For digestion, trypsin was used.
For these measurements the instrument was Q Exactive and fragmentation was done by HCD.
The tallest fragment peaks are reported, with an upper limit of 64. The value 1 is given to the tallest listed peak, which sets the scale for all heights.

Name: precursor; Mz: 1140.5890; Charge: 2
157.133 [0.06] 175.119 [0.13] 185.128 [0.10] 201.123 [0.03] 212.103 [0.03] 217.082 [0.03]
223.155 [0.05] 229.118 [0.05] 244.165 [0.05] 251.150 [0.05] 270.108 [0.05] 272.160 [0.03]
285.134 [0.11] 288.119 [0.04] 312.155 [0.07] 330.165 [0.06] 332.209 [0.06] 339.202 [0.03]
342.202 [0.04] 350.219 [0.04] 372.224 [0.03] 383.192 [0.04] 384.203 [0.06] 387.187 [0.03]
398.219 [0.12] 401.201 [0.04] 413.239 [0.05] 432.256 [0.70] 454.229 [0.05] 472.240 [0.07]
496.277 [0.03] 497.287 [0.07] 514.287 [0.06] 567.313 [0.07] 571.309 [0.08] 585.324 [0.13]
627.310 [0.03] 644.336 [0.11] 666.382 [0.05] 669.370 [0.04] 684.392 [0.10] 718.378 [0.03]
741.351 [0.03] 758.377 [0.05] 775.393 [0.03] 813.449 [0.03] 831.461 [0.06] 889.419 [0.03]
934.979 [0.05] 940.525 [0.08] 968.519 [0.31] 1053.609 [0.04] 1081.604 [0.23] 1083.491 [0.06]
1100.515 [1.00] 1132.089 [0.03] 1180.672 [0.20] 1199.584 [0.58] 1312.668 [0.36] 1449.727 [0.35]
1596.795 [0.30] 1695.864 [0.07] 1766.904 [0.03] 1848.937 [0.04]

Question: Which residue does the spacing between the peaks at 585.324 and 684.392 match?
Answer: Difference 99.068, in line with valine (V) (residue mass 99.068).

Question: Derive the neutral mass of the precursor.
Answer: (m/z − 1.00728) × 2 = 2279.163 Da.

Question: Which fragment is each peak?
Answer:
mz,ion
157.13,a2
175.12,y1
185.13,b2
201.12,internal SI
212.10,internal PN
217.08,internal DT
223.16,internal HI-CO
229.12,internal LD
251.15,internal HI
270.11,internal PDG
272.16,internal TAV
285.13,internal FH
288.12,internal DTA
312.16,internal LDT-H2O
330.17,internal LDT
342.20,internal LLD
350.22,internal HIV
384.20,internal VFH
387.19,internal DTAV
398.22,internal FHI
401.20,internal LDTA
413.24,b4
432.26,y4
496.28,b5-H2O
497.29,internal VFHI
514.29,b5
567.31,b6-H2O
585.32,b6
627.31,y6-NH3
644.34,y6
666.38,b7-H2O
684.39,b7
741.35,y7-NH3
758.38,y7
813.45,b8-H2O
831.46,b8
889.42,y8
940.53,a9
968.52,b9
1053.61,a10
1081.60,b10
1083.49,y10-NH3
1100.52,y10
1132.09,parent-NH3²⁺
1180.67,b11
1199.58,y11
1312.67,y12
1449.73,y13
1596.80,y14
1695.86,y15
1766.90,y16
1848.94,b17

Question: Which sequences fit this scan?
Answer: ALLDTAVFHIVPNMNPDGSIR
Reliability: probable, 90%

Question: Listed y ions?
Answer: y1, y4, y6, y7, y8, y10, y11, y12, y13, y14, y15 and y16.